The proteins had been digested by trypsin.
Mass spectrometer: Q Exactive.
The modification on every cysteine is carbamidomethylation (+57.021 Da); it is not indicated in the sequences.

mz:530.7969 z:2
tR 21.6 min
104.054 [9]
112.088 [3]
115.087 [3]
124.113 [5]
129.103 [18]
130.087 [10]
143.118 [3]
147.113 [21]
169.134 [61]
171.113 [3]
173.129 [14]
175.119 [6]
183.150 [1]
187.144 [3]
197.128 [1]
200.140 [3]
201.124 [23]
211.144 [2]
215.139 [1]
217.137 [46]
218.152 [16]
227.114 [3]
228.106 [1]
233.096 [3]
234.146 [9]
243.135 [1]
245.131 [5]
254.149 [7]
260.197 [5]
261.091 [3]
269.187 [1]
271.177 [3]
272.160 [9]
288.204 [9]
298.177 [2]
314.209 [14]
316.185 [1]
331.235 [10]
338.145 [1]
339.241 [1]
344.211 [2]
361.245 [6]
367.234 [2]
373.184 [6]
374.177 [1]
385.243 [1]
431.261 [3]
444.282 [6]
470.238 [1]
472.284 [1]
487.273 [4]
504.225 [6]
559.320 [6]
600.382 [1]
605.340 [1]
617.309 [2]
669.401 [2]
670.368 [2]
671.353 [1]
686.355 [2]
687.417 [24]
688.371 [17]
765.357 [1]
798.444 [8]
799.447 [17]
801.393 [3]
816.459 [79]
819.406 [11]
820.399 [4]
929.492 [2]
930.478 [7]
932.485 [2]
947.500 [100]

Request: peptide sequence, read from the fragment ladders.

Since the precursor at m/z 530.7969 has charge 2+, its neutral mass is 1059.579 Da.

y series | from C-terminus | start H2O + H+ (19.018):
y1 147.113: +128.095 = K
y2 234.146: +87.033 = S
y4 444.282: +210.136 = a gap that may be L/I + P (this step gives no order)
y5 600.382: +156.100 = R
y6 687.417: +87.035 = S
y7 816.459: +129.042 = E
y8 947.500: +131.041 = M
From the end of the y ladder to the whole peptide (MH+): 113.09 = L/I

The b series is read from the N-terminus and starts from a proton (1.007):
b2 245.131: +244.124 = a gap that may be F + P, or L/I + M (this step gives no order)
b3 374.177: +129.046 = E
b5 617.309: +243.132 = a gap that may be D + K, or R + S (this step gives no order)

Together the steps give LMESR<210.136>SK, with each open stretch written as its mass. Mass does not tell L from I, so L stands for either.

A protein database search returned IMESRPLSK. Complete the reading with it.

Gap 210.136 -> PL (210.137)
Whole peptide: calculated 1059.575 Da, measured 1059.579.

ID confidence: 99%
Explained peaks: y1 147.11; y2 234.15; y4 444.28; y5 600.38; y6 687.42; y6++ 344.21; y7 816.46; y8 947.50; b2 245.13; b3 374.18; b5 617.31; y1-H2O 129.10; y1-NH3 130.09; y6-H2O 669.40; y7-H2O 798.44; y8-H2O 929.49; y8-NH3 930.48; a2 217.14; int(LS-CO) 173.13; int(PL-CO) 183.15; int(LS) 201.12; int(PL) 211.14; int(ME-CO) 233.10; int(ME) 261.09; int(PLS) 298.18; int(ESR) 373.18; int(ESRP) 470.24; int(MESR) 504.23; Imm-M 104.05; Imm-R-NH3 112.09